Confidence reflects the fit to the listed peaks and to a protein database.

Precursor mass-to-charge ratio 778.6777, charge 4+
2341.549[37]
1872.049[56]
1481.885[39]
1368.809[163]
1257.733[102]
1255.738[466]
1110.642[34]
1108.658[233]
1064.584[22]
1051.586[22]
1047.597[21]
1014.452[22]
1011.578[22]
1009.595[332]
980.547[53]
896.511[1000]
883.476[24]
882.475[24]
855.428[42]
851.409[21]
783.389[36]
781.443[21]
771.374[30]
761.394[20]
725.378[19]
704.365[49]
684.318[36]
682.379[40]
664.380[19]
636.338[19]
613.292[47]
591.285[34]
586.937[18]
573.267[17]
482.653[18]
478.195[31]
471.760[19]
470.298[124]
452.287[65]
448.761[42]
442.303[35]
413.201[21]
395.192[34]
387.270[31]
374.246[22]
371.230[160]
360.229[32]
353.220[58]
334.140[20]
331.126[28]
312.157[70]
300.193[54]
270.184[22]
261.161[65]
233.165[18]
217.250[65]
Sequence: TVVAVPDVTEAASGADFLIFVIPHQFIVR
Estimated confidence: 0.90
Modifications: none | Molecular formula: C146H227N35O40 | Calculated mass: 3110.6805 Da | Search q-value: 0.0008 | Organism: Danio rerio | Neutral mass: 3110.682 Da | Order taken from the database: T1-V3, P6-D7, T9-S13, G14-F17, P23-F26, I27-R29
Annotation: 387.27: y_3; 896.51: y_7; 448.76: y_7++; 1009.60: y_8; 1108.66: y_9; 1255.74: y_10; 1368.81: y_11; 1481.89: y_12; 1872.05: y_16; 300.19: b_3; 371.23: b_4; 470.30: b_5; 682.38: b_7; 781.44: b_8; 353.22: b_4-H2O; 452.29: b_5-H2O; 442.30: a_5; 233.17: internal-FL-CO; 261.16: internal-FL; 270.18: internal-VVA; 312.16: internal-VPD; 331.13: internal-SGAD; 334.14: internal-ADF; 360.23: internal-IFV; 374.25: internal-FLI; 413.20: internal-PDVT

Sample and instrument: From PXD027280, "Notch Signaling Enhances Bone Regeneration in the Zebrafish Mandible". The analysed material came from Danio rerio. Proteins were digested with trypsin. These spectra were measured on Q Exactive HF. The software merged each recognised isotope cluster into one peak at charge 1.